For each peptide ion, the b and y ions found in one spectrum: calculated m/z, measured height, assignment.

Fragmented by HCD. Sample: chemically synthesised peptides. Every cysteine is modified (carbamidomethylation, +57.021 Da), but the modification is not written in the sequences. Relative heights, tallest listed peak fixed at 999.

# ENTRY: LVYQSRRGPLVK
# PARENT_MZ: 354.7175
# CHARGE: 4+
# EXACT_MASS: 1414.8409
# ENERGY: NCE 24
m/z,int,assignment
147.1128,62,y1+
213.1598,40,b2+
246.1812,9,y2+
347.5490,14,y9+++
353.2016,4,b9+++
401.9034,999,y10+++
434.9262,771,y11+++
456.7905,7,y8++
480.7723,9,b8++
520.8198,28,y9++
529.2987,223,b9++
585.8408,8,b10++
602.3515,59,y10++
$$$$

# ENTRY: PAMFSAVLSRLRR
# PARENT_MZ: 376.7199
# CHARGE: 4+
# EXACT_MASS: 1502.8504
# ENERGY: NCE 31
m/z,int,assignment
169.0972,340,b2+
175.1190,530,y1+
267.5120,29,y6+++
300.1376,186,b3+
300.5348,105,y7+++
324.2138,55,y8+++
344.2223,102,y5++
353.2245,42,y9+++
400.7643,502,y6++
402.2473,74,y10+++
445.9275,49,y11+++
447.2061,73,b4+
450.2985,407,y7++
485.8171,338,y8++
529.3331,850,y9++
534.2381,48,b5+
602.8673,999,y10++
605.2752,29,b6+
668.3875,124,y11++
$$$$

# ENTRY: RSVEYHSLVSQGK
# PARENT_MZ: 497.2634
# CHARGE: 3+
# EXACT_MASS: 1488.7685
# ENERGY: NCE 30
m/z,int,assignment
147.1128,198,y1+
204.1343,235,y2+
332.1928,29,y3+
386.6905,457,b6++
419.2249,318,y4+
428.2378,180,y8++
430.2065,661,b7++
472.2514,517,b4+
486.7485,339,b8++
509.7694,129,y9++
518.2933,275,y5+
536.2827,214,b9++
579.7988,109,b10++
631.3774,271,y6+
635.3148,999,b5+
672.3387,125,b12++
718.4094,679,y7+
772.3737,42,b6+
855.4683,39,y8+
$$$$

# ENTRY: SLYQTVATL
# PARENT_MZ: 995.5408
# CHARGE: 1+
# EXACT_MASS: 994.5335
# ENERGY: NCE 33
m/z,int,assignment
132.1019,58,y1+
201.1234,999,b2+
233.1496,238,y2+
304.1867,95,y3+
364.1867,639,b3+
492.2453,280,b4+
593.2930,449,b5+
692.3614,58,b6+
$$$$

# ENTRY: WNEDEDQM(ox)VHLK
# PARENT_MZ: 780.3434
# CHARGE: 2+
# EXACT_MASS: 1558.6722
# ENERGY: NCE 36
m/z,int,assignment
147.1128,255,y1+
260.1969,336,y2+
301.1295,355,b2+
397.2558,999,y3+
430.1721,49,b3+
496.3242,297,y4+
643.3596,156,y5+
771.4182,170,y6+
886.4451,203,y7+
1015.4877,138,y8+
1130.5146,171,y9+
1259.5573,119,y10+
1373.6002,69,y11+
$$$$

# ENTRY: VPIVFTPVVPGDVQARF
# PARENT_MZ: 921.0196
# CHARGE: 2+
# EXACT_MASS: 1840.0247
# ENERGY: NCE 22
m/z,int,assignment
197.1284,117,b2+
310.2125,383,b3+
322.1874,8,y2+
393.2245,9,y3+
409.2809,303,b4+
521.2831,18,y4+
556.3494,237,b5+
592.8248,50,y11++
620.3515,80,y5+
643.3486,22,y12++
657.3970,405,b6+
716.8828,4,y13++
735.3784,4,y6+
754.4498,14,b7+
766.4170,12,y14++
792.3999,12,y7+
822.9590,5,y15++
838.4802,15,b16++
853.5182,67,b8+
871.4854,73,y16++
889.4526,484,y8+
952.5866,150,b9+
988.5211,86,y9+
1049.6394,2,b10+
1087.5895,33,y10+
1184.6422,999,y11+
1221.6877,10,b12+
1285.6899,288,y12+
1320.7562,4,b13+
1432.7583,254,y13+
1448.8148,2,b14+
1531.8268,83,y14+
1644.9108,27,y15+
$$$$

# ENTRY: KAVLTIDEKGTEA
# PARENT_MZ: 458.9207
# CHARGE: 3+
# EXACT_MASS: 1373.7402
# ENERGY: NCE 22
m/z,int,assignment
200.1394,20,b2+
219.0975,25,y2+
257.1734,43,b5++
299.2078,104,b3+
313.7154,18,b6++
317.6558,6,y6++
320.1452,5,y3+
371.2289,17,b7++
375.1692,95,y7++
377.1667,17,y4+
412.2918,311,b4+
431.7113,127,y8++
435.7502,6,b8++
482.2351,11,y9++
499.7977,11,b9++
505.2617,104,y5+
513.3395,999,b5+
528.3084,18,b10++
578.8323,138,b11++
626.4236,197,b6+
643.3535,533,b12++
741.4505,57,b7+
749.3312,786,y7+
862.4153,71,y8+
870.4931,35,b8+
998.5881,6,b9+
$$$$

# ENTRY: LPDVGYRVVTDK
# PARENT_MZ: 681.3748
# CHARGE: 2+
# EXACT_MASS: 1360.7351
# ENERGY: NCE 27
m/z,int,assignment
147.1128,125,y1+
211.1441,56,b2+
262.1397,84,y2+
326.1711,109,b3+
363.1874,134,y3+
425.2395,48,b4+
462.2558,14,y4+
500.2847,21,b9++
518.7929,265,y9++
550.8086,16,b10++
561.3243,23,y5+
576.3064,139,y10++
608.3220,103,b11++
624.8328,999,y11++
717.4254,27,y6+
801.4254,29,b7+
880.4887,40,y7+
900.4938,21,b8+
937.5101,175,y8+
999.5622,104,b9+
1036.5786,84,y9+
1100.6099,51,b10+
1151.6055,171,y10+
1215.6368,133,b11+
1248.6583,59,y11+
$$$$

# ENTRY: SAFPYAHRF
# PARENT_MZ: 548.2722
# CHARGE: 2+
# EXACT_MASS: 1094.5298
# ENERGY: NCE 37
m/z,int,assignment
159.0764,154,b2+
166.0863,181,y1+
306.1448,26,b3+
347.1770,36,y5++
395.7034,315,y6++
459.2463,137,y3+
530.2834,478,y4+
693.3467,624,y5+
790.3995,999,y6+
937.4679,60,y7+
$$$$

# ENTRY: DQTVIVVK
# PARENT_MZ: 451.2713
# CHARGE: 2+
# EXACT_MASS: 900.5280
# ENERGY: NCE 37
m/z,int,assignment
147.1128,877,y1+
229.6705,10,y4++
244.0928,499,b2+
246.1812,999,y2+
345.1405,80,b3+
345.2496,676,y3+
444.2089,33,b4+
458.3337,545,y4+
557.4021,240,y5+
658.4498,347,y6+
$$$$

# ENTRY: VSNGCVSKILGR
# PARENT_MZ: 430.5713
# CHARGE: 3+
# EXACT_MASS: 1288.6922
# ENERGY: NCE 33
m/z,int,assignment
175.1190,165,y1+
187.1077,190,b2+
232.1404,261,y2+
293.7054,6,y5++
337.2214,28,y6++
345.2245,383,y3+
358.1721,10,b4+
386.7556,57,y7++
458.3085,428,y4+
466.7709,179,y8++
495.2817,459,y9++
518.2028,20,b5+
552.3032,361,y10++
586.4035,240,y5+
595.8192,685,y11++
673.4355,999,y6+
772.5040,418,y7+
932.5346,128,y8+
989.5561,195,y9+
1115.5878,8,b11+
$$$$

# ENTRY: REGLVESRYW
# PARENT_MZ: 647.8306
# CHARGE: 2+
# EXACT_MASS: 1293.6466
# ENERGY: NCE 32
m/z,int,assignment
205.0972,355,y1+
286.1510,138,b2+
343.1725,36,b3+
368.1605,303,y2+
456.2565,174,b4+
464.2540,999,b8++
524.2616,32,y3+
545.7856,215,b9++
611.2936,907,y4+
684.3675,950,b6+
740.3362,129,y5+
771.3995,151,b7+
839.4046,143,y6+
952.4887,74,y7+
1009.5101,395,y8+
1138.5527,250,y9+
$$$$